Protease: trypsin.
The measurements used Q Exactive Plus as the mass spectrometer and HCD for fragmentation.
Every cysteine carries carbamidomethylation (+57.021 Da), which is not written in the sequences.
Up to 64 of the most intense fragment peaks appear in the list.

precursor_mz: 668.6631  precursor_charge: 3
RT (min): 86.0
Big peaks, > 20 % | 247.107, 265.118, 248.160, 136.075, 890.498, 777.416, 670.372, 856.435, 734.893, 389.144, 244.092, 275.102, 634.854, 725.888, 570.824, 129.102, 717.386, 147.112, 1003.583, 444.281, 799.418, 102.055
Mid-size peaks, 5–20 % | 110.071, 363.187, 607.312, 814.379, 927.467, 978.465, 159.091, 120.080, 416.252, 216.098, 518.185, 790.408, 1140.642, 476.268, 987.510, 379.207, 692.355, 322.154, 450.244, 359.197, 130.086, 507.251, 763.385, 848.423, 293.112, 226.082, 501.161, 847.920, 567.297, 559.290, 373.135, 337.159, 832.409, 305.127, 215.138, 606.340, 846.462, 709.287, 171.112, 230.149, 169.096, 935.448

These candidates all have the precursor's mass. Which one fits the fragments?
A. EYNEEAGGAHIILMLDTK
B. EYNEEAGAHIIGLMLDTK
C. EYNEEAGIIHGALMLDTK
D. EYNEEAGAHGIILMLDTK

(B)
The matched b and y ions number 12 for A, 17 for B, 12 for C and 15 for D.

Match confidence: very high
Peak identities: a1 (102.055), immonium H (110.071), y1-H2O (129.102), y1-NH3 (130.086), immonium Y (136.075), y1 (147.112), int IG (171.112), int NE-CO (216.098), int NE-H2O (226.082), y2-H2O (230.149), int NE (244.092), y2 (248.160), a2 (265.118), b2-H2O (275.102), b2 (293.112), int AGAH (337.159), y3 (363.187), int NEE (373.135), int GAHI (379.207), b3-H2O (389.144), y4 (476.268), b4-H2O (518.185), y10^2+ (570.824), y11^2+ (606.340), y5 (607.312), y12^2+ (634.854), y13^2+ (670.372), y14-H2O^2+ (725.888), y14^2+ (734.893), y7 (777.416), y15-H2O^2+ (790.408), y15^2+ (799.418), y16-NH3^2+ (847.920), y16-NH3^2+ iso1 (848.423), y16^2+ (856.435), y8 (890.498), y9 (1003.583), y10 (1140.642)